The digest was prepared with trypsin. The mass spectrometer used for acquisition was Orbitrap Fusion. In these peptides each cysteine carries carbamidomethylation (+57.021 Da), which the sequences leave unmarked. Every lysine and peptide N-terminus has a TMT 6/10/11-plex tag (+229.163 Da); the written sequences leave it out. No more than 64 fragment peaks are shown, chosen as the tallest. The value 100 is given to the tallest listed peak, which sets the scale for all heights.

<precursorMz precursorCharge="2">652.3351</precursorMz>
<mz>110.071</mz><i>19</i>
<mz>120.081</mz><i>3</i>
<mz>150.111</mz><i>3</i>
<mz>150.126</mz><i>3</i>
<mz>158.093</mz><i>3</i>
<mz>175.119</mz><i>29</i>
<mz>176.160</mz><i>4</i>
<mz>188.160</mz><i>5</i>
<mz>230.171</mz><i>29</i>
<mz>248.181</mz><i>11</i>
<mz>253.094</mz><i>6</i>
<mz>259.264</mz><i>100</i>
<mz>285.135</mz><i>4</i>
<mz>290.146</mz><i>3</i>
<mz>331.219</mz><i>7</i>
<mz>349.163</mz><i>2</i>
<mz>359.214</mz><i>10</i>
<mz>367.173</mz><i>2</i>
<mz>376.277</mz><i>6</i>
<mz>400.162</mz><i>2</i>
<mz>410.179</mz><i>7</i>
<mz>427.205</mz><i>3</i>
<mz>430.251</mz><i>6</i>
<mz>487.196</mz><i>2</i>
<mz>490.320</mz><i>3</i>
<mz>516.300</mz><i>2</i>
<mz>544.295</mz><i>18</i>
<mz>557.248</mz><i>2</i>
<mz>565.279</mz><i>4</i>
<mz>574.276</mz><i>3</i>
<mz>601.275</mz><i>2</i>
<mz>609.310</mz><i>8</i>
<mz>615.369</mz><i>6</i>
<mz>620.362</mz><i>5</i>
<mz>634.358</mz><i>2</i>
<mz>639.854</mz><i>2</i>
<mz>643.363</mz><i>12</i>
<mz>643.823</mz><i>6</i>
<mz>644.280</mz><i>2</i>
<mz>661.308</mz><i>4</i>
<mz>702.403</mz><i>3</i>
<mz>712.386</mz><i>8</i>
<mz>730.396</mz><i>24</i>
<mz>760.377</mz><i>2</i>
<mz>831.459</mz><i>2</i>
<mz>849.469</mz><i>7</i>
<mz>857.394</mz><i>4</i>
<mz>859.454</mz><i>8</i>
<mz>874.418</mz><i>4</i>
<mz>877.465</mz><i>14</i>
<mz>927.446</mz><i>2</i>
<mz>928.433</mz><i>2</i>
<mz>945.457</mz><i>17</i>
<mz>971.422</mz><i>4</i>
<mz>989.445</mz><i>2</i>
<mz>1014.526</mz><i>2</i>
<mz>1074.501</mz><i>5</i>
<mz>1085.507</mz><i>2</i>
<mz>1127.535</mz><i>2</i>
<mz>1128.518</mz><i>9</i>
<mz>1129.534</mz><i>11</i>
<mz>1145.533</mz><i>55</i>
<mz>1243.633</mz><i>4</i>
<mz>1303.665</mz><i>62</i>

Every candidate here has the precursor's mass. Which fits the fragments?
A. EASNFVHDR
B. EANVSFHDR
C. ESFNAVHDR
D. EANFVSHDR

Option B. Counting the matched b and y ions gives 11 for A, 16 for B, 9 for C and 13 for D.

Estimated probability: 99%
What each peak is:
175.119 y(1)
290.146 y(2)
427.205 y(3)
574.276 y(4)
661.308 y(5)
760.377 y(6)
874.418 y(7)
945.457 y(8)
359.214 b(1)
430.251 b(2)
544.295 b(3)
643.363 b(4)
730.396 b(5)
877.465 b(6)
1014.526 b(7)
565.279 b(8)++
158.093 y(1)-NH3
410.179 y(3)-NH3
557.248 y(4)-NH3
644.280 y(5)-NH3
857.394 y(7)-NH3
927.446 y(8)-H2O
928.433 y(8)-NH3
712.386 b(5)-H2O
859.454 b(6)-H2O
331.219 a(1)
516.300 a(3)
615.369 a(4)
702.403 a(5)
849.469 a(6)
643.823 parent-NH3++
1303.665 parent
400.162 internal FHD
487.196 internal SFHD
110.071 Imm-H
120.081 Imm-F
230.171 whole tag